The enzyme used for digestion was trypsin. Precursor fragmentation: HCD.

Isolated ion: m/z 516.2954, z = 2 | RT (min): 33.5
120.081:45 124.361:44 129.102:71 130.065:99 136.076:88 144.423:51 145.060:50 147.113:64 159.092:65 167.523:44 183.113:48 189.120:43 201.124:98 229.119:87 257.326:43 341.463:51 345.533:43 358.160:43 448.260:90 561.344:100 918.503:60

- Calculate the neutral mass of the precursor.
  1030.576 Da, calculated as (m/z − 1.00728) × 2.

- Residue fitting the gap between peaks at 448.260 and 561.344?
  Delta = 113.084; match: leucine or isoleucine (L/I) (residue mass 113.084).

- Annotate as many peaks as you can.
  y1-H2O 129.102, y1 147.113, a2 201.124, b2 229.119, b3 358.160, y4 448.260, y5 561.344, y8 918.503

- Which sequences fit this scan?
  {"LDEIIGLMK": 0.99}